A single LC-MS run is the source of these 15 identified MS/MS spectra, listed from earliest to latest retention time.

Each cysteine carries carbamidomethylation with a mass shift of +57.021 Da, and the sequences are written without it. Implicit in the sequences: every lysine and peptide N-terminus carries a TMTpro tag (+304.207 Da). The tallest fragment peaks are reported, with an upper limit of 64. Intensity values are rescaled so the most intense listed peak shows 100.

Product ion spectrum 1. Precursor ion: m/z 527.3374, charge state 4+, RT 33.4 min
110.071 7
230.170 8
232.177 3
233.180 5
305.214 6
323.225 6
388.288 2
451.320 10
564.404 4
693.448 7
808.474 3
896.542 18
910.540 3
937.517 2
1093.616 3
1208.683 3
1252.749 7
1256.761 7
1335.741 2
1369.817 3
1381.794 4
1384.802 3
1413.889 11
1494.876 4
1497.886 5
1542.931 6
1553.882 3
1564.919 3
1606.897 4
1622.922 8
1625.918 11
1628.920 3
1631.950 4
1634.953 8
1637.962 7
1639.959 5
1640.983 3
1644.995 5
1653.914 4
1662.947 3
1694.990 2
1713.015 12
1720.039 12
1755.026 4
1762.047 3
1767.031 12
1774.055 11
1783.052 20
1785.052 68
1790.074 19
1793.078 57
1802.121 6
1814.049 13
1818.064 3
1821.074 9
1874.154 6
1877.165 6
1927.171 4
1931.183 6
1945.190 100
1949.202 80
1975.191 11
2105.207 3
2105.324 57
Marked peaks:
mz,ion
305.214,intact tag
451.320,y1
564.404,y2
693.448,y3
808.474,y4
937.517,y5
1369.817,y6
1413.889,b4
1542.931,b5
Interpretation: KKEDEIK (prob. 0.90)
Chemical formula: C70[13C]28H168N14[15N]8O26
Theoretical neutral mass: 2105.3202 Da
Intensity explained: 7%
Measured neutral mass: 2105.320 Da

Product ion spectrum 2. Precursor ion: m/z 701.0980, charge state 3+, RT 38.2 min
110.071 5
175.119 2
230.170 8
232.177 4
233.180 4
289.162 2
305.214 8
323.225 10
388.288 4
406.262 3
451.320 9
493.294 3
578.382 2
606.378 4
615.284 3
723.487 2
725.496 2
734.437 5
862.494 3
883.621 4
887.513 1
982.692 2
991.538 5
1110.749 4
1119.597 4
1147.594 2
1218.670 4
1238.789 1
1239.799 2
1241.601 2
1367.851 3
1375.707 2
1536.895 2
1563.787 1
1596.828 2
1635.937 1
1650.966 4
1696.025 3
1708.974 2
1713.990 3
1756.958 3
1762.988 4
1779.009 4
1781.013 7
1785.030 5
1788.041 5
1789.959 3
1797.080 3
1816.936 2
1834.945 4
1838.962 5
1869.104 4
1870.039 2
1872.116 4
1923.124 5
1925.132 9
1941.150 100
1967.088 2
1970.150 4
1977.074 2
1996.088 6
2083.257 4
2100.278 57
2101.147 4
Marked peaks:
mz,ion
305.214,intact tag
406.262,b1
451.320,y1
493.294,b2
578.382,a3
606.378,b3
734.437,b4
862.494,b5
883.621,y2
982.692,y3
991.538,b6
1110.749,y4
1119.597,b7
1218.670,b8
1239.799,y5
1367.851,y6
1650.966,b9
1696.025,y9
Interpretation: TSLQQEQVKK (prob. 0.99)
Chemical formula: C74[13C]21H164N18[15N]6O27
Theoretical neutral mass: 2100.2724 Da
Intensity explained: 19%
Measured neutral mass: 2100.272 Da

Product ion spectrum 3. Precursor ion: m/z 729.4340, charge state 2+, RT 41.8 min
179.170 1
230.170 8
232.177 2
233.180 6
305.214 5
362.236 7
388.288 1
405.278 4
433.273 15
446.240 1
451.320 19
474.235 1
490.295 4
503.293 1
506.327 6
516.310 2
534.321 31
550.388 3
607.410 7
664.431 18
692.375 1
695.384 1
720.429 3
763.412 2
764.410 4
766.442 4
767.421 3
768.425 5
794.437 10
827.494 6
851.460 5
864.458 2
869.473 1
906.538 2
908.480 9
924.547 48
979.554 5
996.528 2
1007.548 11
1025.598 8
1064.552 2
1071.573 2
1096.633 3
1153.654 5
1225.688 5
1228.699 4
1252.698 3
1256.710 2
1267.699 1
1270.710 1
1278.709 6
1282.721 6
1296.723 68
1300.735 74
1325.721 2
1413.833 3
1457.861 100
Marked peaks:
mz,ion
305.214,intact tag
362.236,b1
405.278,a2
433.273,b2
451.320,y1
474.235,int. PYGGV
506.327,a3
516.310,b3-H2O
534.321,b3
550.388,y2
607.410,y3
664.431,y4
720.429,prec-H2O(2+)
766.442,a5
794.437,b5
827.494,y5
851.460,b6
908.480,b7
924.547,y6
979.554,a8
1007.548,b8
1025.598,y7
1096.633,y8
1457.861,prec
Interpretation: GATPYGGVK (prob. 0.99)
Chemical formula: C54[13C]14H110N12[15N]4O18
Theoretical neutral mass: 1456.8535 Da
Intensity explained: 59%
Measured neutral mass: 1456.853 Da

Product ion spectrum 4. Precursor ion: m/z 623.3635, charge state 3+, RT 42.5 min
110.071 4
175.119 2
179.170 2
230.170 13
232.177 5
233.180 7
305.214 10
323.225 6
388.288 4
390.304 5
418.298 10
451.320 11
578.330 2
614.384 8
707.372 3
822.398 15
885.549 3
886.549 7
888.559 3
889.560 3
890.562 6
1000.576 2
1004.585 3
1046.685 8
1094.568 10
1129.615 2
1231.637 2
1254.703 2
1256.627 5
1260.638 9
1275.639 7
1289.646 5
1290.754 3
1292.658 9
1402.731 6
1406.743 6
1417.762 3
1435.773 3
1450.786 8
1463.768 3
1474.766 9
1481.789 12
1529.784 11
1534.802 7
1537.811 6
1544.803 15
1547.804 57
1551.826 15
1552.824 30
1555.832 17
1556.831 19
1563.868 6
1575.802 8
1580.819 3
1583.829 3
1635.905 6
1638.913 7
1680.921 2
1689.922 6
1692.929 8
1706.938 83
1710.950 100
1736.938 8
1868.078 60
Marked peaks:
mz,ion
305.214,intact tag
390.304,a1
418.298,b1
451.320,y1
578.330,b2
614.384,y2
707.372,b3
822.398,b4
1046.685,y3
1254.703,b5
1290.754,y5
1417.762,b6
1450.786,y6
1868.078,prec
Interpretation: LCEDKYK (prob. 0.90)
Chemical formula: C65[13C]21H141N13[15N]6O23S
Theoretical neutral mass: 1867.0695 Da
Intensity explained: 21%
Measured neutral mass: 1867.069 Da

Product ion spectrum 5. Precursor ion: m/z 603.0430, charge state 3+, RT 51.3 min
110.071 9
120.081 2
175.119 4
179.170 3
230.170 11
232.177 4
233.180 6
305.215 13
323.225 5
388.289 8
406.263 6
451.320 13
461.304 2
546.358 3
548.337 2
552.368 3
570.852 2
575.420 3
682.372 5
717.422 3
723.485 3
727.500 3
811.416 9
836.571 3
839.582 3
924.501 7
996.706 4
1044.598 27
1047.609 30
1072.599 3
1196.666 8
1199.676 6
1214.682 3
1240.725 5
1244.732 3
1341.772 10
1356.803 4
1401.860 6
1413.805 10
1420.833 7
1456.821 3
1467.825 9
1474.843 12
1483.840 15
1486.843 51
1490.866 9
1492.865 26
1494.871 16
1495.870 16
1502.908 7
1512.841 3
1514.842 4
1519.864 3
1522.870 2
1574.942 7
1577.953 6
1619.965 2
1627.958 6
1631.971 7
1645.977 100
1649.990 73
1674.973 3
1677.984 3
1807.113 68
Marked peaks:
mz,ion
120.081,F immonium
305.215,intact tag
406.263,b1
451.320,y1
682.372,b3
811.416,b4
924.501,b5
996.706,y3
1356.803,b6
1401.860,y6
1807.113,prec
Interpretation: TFEELKK (prob. 0.90)
Chemical formula: C65[13C]21H142N12[15N]6O22
Theoretical neutral mass: 1806.1073 Da
Intensity explained: 19%
Measured neutral mass: 1806.107 Da

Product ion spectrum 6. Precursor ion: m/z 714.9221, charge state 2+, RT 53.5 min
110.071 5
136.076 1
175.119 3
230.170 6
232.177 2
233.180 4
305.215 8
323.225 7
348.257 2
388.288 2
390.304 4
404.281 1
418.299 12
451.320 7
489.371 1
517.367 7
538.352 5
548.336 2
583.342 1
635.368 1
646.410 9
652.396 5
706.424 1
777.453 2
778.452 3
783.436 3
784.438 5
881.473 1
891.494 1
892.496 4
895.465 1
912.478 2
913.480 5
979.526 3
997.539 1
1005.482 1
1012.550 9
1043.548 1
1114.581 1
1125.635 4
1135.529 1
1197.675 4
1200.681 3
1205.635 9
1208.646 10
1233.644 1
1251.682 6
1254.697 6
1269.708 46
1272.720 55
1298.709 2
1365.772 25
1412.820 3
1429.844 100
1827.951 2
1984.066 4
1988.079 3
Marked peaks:
mz,ion
305.215,intact tag
390.304,a1
418.299,b1
451.320,y1
489.371,a2
517.367,b2
538.352,y2
635.368,y3-NH3
646.410,b3
652.396,y3
777.453,b4
783.436,y4
891.494,b5
912.478,y5
Interpretation: LVEMNSK (prob. 0.90)
Chemical formula: C50[13C]14H111N11[15N]4O18S
Theoretical neutral mass: 1427.8303 Da
Intensity explained: 16%
Measured neutral mass: 1427.830 Da

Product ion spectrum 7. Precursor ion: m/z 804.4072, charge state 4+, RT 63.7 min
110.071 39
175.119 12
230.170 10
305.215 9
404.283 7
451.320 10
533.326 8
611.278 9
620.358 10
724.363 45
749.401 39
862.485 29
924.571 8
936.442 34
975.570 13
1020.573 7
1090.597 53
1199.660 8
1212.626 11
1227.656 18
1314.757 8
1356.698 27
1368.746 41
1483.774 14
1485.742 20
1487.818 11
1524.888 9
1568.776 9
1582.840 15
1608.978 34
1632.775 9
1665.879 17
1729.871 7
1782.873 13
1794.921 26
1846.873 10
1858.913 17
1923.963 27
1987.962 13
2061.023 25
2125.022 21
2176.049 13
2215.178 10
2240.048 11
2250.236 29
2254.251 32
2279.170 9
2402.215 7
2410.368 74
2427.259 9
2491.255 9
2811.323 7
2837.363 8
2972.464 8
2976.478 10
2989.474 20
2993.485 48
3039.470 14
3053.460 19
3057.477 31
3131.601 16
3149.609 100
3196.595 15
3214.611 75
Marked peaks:
mz,ion
110.071,H immonium
175.119,y1
305.215,intact tag
404.283,b1
533.326,b2
611.278,y5
620.358,b3
724.363,y6
749.401,b4
862.485,b5
936.442,y8
975.570,b6
1090.597,b7
1199.660,a8
1227.656,b8
1356.698,b9
1368.746,y9
1483.774,y10
1485.742,b10
1568.776,b11-CH4SO
1582.840,y11
1632.775,b11
1665.879,y12-CH4SO
1729.871,y12
1782.873,b13-CH4SO
1794.921,y13-CH4SO
1846.873,b13
1858.913,y13
1923.963,y14-CH4SO
1987.962,y14
2061.023,y15-CH4SO
2125.022,y15
2176.049,y16-CH4SO
2215.178,b14-CH4SO
2240.048,y16
2279.170,b14
2402.215,y18-CH4SO
2427.259,b16-CH4SO
2491.255,b16
2811.323,y21
3214.611,prec
Interpretation: VESELLDHEEM(ox)VDKPDIGSYER (prob. 0.99)
Chemical formula: C126[13C]14H222N30[15N]4O49S
Theoretical neutral mass: 3213.5997 Da
Intensity explained: 60%
Measured neutral mass: 3213.600 Da

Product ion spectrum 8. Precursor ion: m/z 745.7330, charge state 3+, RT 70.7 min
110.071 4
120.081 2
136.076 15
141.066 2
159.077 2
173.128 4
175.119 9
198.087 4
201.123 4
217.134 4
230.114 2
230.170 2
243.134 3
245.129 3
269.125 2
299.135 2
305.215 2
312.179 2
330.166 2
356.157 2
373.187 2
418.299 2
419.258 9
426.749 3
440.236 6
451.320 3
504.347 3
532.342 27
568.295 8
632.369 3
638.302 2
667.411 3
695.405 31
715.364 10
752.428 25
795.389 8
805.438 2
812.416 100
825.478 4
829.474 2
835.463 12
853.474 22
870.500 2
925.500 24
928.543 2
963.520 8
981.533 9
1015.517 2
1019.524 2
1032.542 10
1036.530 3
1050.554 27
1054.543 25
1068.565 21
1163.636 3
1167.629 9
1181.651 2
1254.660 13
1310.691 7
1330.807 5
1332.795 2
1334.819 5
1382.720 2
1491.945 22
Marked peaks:
mz,ion
110.071,H immonium
120.081,F immonium
136.076,Y immonium
141.066,int. GT-H2O
159.077,int. GT
173.128,int. SL-CO
175.119,y1
201.123,int. SL
217.134,int. PF-CO
230.114,int. TQ
243.134,int. LE
245.129,int. PF
305.215,intact tag
312.179,y2
330.166,int. SLE
373.187,int. PFQ
419.258,b1
440.236,y4
504.347,a2
532.342,b2
568.295,y5
638.302,int. PFQGAH
667.411,a3
695.405,b3
715.364,y6
752.428,b4
795.389,y7-NH3
812.416,y7
825.478,a5
835.463,b5-H2O
853.474,b5
925.500,y8
963.520,b6-H2O
981.533,b6
1036.530,y9-H2O
1050.554,b7-H2O
1054.543,y9
1068.565,b7
1163.636,b8-H2O
1167.629,y10
1181.651,b8
1254.660,y11
1310.691,b9
1382.720,y12
Interpretation: NLYGTQSLELPFQGAHR (prob. 0.99)
Chemical formula: C94[13C]7H156N26[15N]2O29
Theoretical neutral mass: 2234.1769 Da
Intensity explained: 86%
Measured neutral mass: 2234.177 Da

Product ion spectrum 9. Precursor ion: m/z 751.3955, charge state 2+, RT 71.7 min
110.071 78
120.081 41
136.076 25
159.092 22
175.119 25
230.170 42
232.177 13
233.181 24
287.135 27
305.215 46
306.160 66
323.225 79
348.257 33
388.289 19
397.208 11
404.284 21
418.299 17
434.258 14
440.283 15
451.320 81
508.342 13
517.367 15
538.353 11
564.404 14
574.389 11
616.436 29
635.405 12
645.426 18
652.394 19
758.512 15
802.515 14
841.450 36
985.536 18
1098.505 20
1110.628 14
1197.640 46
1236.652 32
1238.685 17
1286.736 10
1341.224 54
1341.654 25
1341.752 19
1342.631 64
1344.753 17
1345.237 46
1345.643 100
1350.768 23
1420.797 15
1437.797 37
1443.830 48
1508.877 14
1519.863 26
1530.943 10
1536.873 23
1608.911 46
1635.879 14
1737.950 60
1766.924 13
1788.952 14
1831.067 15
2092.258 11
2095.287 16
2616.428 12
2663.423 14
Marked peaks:
mz,ion
136.076,Y immonium
175.119,y1
305.215,intact tag
306.160,y2
404.284,b1
574.389,b3
645.426,b4
758.512,b5
1098.505,y9
Interpretation: VGLAICYDMR (prob. 0.90)
Chemical formula: C59[13C]7H109N15[15N]2O18S2
Theoretical neutral mass: 1500.7753 Da
Intensity explained: 14%
Measured neutral mass: 1500.776 Da

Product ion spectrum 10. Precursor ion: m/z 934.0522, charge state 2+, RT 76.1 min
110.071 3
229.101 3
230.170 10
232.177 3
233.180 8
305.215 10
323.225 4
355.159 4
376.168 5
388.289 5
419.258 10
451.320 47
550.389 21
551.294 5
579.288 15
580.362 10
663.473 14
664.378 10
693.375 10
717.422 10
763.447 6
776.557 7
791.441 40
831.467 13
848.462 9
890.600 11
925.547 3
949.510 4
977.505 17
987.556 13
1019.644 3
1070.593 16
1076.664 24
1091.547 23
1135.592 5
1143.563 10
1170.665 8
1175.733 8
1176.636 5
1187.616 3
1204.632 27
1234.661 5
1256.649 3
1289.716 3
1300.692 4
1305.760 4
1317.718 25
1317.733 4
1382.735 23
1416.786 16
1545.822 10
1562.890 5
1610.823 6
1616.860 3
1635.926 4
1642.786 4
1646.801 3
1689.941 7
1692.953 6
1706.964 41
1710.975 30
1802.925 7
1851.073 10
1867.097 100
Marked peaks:
mz,ion
305.215,intact tag
419.258,b1
451.320,y1
550.389,y2
551.294,a2
579.288,b2
663.473,y3
664.378,a3
763.447,a4
776.557,y4
791.441,b4
848.462,b5
890.600,y5
925.547,prec-NH3(2+)
949.510,a6
977.505,b6
1019.644,y6
1076.664,y7
1091.547,b7
1175.733,y8
1176.636,a8
1187.616,b8-NH3
1204.632,b8
1289.716,a9
1300.692,b9-NH3
1317.718,b9
1416.786,b10
1867.097,prec
Interpretation: NCLVGENLLVK (prob. 0.99)
Chemical formula: C70[13C]14H145N17[15N]4O23S
Theoretical neutral mass: 1866.0894 Da
Intensity explained: 60%
Measured neutral mass: 1866.090 Da

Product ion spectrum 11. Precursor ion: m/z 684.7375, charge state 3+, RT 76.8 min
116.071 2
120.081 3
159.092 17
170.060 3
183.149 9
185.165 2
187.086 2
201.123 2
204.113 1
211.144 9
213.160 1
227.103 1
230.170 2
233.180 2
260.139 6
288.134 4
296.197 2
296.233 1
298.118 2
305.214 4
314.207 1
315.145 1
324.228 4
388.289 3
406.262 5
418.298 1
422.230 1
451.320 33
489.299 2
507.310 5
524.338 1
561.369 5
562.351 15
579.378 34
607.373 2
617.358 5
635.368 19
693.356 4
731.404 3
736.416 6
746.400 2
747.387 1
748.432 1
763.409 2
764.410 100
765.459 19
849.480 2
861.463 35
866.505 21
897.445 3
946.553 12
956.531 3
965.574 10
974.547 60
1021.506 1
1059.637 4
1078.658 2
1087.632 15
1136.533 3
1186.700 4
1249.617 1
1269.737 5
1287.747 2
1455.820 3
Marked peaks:
mz,ion
159.092,W immonium
183.149,int. PL-CO
185.165,int. IV-CO
201.123,int. VT
211.144,int. PL
213.160,int. IV
227.103,int. EP
260.139,int. TW-CO
288.134,int. TW
296.197,int. IVT-H2O
305.214,intact tag
314.207,int. IVT
315.145,int. WQ
324.228,int. PLI
406.262,b1
451.320,y1
489.299,b2-H2O
507.310,b2
561.369,y2-H2O
562.351,y2-NH3
579.378,y2
607.373,a3
617.358,b3-H2O
635.368,b3
736.416,a4
746.400,b4-H2O
747.387,b4-NH3
748.432,y3-NH3
764.410,b4
765.459,y3
849.480,y4-NH3
861.463,b5
866.505,y4
946.553,a6
956.531,b6-H2O
965.574,y5
974.547,b6
1059.637,a7
1078.658,y6
1087.632,b7
1186.700,b8
1269.737,b9-H2O
1287.747,b9
1455.820,b10-H2O
Interpretation: TTQEPLIVTWQK (prob. 0.99)
Chemical formula: C82[13C]14H156N18[15N]4O26
Theoretical neutral mass: 2051.1912 Da
Intensity explained: 92%
Measured neutral mass: 2051.191 Da

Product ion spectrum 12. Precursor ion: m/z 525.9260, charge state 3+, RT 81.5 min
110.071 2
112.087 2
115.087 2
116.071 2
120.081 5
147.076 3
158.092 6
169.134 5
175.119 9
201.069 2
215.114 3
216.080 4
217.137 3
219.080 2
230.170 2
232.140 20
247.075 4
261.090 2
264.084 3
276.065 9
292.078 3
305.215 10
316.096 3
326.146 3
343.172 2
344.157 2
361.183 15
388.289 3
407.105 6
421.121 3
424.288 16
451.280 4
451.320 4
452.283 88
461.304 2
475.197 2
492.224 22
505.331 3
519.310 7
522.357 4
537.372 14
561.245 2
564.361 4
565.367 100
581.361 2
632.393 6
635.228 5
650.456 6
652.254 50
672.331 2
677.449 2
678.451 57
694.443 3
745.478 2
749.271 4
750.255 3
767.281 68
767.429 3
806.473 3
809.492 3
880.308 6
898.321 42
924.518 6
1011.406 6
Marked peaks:
mz,ion
112.087,R-NH3 immonium
120.081,F immonium
158.092,y1-NH3
175.119,y1
215.114,y2-NH3
219.080,int. MD-CO
232.140,y2
247.075,int. MD
261.090,int. ME
264.084,int. CM-CO
276.065,int. DC
292.078,int. CM
305.215,intact tag
343.172,y3-H2O
344.157,y3-NH3
361.183,y3
407.105,int. MDC
421.121,int. CME
424.288,a1
452.283,b1
475.197,y4-NH3
492.224,y4
537.372,a2
565.367,b2
635.228,y5-NH3
650.456,a3
652.254,y5
678.451,b3
749.271,y6-H2O
750.255,y6-NH3
767.281,y6
809.492,b4
880.308,y7-H2O
898.321,y7
924.518,b5
1011.406,y8
Interpretation: FILMDCMEGR (prob. 0.99)
Chemical formula: C61[13C]7H111N15[15N]2O19S3
Theoretical neutral mass: 1574.7580 Da
Intensity explained: 87%
Measured neutral mass: 1574.756 Da

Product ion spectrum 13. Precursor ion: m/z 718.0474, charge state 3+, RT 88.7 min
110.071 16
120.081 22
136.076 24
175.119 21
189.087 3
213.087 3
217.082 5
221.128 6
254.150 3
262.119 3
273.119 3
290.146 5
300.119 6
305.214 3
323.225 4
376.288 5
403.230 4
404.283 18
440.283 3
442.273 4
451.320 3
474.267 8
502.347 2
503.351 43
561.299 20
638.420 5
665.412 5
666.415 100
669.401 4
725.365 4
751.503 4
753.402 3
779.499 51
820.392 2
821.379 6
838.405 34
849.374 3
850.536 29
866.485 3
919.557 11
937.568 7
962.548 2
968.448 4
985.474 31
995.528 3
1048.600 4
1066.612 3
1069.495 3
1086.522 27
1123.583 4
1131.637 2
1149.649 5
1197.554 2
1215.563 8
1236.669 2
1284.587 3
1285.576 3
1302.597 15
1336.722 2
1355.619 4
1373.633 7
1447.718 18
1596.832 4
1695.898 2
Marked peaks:
mz,ion
120.081,F immonium
136.076,Y immonium
175.119,y1
189.087,int. SE-CO
217.082,int. SE
262.119,int. FN
273.119,y2-NH3
290.146,y2
305.214,intact tag
376.288,a1
403.230,y3
404.283,b1
474.267,y4
503.351,b2
561.299,y5
638.420,a3
666.415,b3
751.503,a4
779.499,b4
820.392,y7-H2O
821.379,y7-NH3
838.405,y7
850.536,b5
919.557,b6-H2O
937.568,b6
968.448,y8-NH3
985.474,y8
1048.600,b7-H2O
1066.612,b7
1069.495,y9-NH3
1086.522,y9
1149.649,b8-H2O
1197.554,y10-H2O
1215.563,y10
1284.587,y11-H2O
1285.576,y11-NH3
1302.597,y11
1355.619,y12-H2O
1373.633,y12
Interpretation: VVYLASETFNYSAIDR (prob. 0.99)
Chemical formula: C92[13C]7H151N21[15N]2O30
Theoretical neutral mass: 2151.1173 Da
Intensity explained: 83%
Measured neutral mass: 2151.120 Da

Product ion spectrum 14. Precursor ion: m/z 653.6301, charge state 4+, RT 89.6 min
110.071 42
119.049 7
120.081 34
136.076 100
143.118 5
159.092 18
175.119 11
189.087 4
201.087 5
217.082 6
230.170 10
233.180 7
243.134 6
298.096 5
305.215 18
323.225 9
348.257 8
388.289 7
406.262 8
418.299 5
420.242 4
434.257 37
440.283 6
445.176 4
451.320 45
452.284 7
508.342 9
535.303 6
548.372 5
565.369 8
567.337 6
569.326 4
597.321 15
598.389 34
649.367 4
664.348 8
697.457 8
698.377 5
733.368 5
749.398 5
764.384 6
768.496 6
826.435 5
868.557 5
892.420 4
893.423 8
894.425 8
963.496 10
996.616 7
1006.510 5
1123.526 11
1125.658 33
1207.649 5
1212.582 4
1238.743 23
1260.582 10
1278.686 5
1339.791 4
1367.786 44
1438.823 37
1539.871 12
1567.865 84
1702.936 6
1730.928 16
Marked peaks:
mz,ion
120.081,F immonium
136.076,Y immonium
201.087,int. EA
243.134,int. EL
305.215,intact tag
451.320,y1
598.389,y2
697.457,y3
768.496,y4
868.557,b2
996.616,b3
1125.658,b4
1238.743,b5
1339.791,a6
1367.786,b6
1438.823,b7
1539.871,a8
1567.865,b8
1702.936,a9
1730.928,b9
Interpretation: MKQELEAEYLAVFK (prob. 0.99)
Chemical formula: C102[13C]21H198N20[15N]6O32S
Theoretical neutral mass: 2610.4913 Da
Intensity explained: 59%
Measured neutral mass: 2610.491 Da

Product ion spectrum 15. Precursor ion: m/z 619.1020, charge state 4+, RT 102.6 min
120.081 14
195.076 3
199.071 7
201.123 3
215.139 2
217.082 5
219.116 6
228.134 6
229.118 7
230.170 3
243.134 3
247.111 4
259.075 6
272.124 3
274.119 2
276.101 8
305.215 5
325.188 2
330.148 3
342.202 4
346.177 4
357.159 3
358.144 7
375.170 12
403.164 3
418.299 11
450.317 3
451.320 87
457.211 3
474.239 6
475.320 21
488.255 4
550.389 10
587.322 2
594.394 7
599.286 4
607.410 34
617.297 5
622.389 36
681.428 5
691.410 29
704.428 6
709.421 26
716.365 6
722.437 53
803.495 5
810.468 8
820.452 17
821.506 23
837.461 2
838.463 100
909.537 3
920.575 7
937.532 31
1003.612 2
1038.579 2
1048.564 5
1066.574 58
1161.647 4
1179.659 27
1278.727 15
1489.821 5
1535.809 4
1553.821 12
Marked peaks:
mz,ion
120.081,F immonium
199.071,int. SE-H2O
201.123,int. EV-CO
215.139,int. EL-CO
217.082,int. SE
219.116,int. M(ox)V-CO
228.134,int. VQ
229.118,int. EV
243.134,int. EL
247.111,int. M(ox)V
272.124,int. VDG
276.101,int. QM(ox)
305.215,intact tag
342.202,int. VEL
346.177,int. M(ox)VV
375.170,int. VQM(ox)
418.299,b1
451.320,y1
474.239,int. VQM(ox)V
475.320,b2
488.255,int. LVQM(ox)
550.389,y2
594.394,a3
607.410,y3
622.389,b3
681.428,a4
691.410,b4-H2O
704.428,y4-H2O
709.421,b4
722.437,y4
803.495,y5-H2O
810.468,a5
820.452,b5-H2O
821.506,y5
838.463,b5
909.537,a6
920.575,y6
937.532,b6
1003.612,y7-CH4SO
1038.579,a7
1048.564,b7-H2O
1066.574,b7
1161.647,b8-H2O
1179.659,b8
1278.727,b9
1489.821,b11-CH4SO
1535.809,b11-H2O
1553.821,b11
Interpretation: LGFSEVELVQM(ox)VVDGVK (prob. 0.99)
Chemical formula: C99[13C]14H187N21[15N]4O33S
Theoretical neutral mass: 2472.3795 Da
Intensity explained: 93%
Measured neutral mass: 2472.379 Da

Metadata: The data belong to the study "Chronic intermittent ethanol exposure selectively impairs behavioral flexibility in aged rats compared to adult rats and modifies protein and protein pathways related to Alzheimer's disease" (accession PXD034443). Source organism: Rattus norvegicus. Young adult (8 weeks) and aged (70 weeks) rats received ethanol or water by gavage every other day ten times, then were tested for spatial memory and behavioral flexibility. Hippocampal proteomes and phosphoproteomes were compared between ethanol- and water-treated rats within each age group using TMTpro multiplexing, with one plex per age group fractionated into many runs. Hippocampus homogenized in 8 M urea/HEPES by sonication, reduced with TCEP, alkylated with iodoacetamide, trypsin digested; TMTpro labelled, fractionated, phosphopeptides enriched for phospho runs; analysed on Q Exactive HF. The sample: material: hippocampus; time: aged (70 weeks old at start); tmt mix: ethanol gavage and water gavage rats; fraction: 9. The protease used was trypsin. Measured on Q Exactive HF.